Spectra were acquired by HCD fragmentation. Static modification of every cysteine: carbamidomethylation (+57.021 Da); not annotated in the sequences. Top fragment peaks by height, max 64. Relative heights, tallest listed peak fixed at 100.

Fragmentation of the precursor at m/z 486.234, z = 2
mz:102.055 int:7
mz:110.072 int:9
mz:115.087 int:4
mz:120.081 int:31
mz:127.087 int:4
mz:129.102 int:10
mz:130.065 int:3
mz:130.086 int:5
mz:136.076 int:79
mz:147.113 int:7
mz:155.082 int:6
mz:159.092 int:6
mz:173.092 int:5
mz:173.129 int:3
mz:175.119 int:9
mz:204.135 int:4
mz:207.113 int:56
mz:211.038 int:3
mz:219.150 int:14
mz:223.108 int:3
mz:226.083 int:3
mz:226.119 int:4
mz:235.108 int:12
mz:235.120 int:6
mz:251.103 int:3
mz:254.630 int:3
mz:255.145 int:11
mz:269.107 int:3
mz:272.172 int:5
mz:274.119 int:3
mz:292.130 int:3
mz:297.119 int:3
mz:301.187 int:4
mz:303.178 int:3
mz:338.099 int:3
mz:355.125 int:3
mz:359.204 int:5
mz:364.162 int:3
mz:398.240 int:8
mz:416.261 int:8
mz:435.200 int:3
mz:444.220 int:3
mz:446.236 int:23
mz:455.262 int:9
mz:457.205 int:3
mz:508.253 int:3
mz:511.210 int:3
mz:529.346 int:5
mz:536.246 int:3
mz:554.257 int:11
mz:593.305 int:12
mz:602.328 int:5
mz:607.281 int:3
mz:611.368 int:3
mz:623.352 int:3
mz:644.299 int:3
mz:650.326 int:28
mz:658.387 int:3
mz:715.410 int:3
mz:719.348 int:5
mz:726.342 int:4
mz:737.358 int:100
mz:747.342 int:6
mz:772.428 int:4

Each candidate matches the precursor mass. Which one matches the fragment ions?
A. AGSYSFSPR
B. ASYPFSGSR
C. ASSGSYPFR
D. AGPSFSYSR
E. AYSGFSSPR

Selected: E, AYSGFSSPR. Tally of matched b and y ions: 4 for A, 2 for B, 2 for C, 2 for D and 8 for E.

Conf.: confident
Assigned peaks: {"y1": 175.119, "y2": 272.172, "y3": 359.204, "y4": 446.236, "y5": 593.305, "y6": 650.326, "y7": 737.358, "b2": 235.108, "y2-NH3": 255.145, "y7-H2O": 719.348, "a2": 207.113, "internal YS-CO": 223.108, "internal YS": 251.103, "internal SGF-H2O": 274.119, "internal SGF": 292.130, "F immonium": 120.081, "Y immonium": 136.076}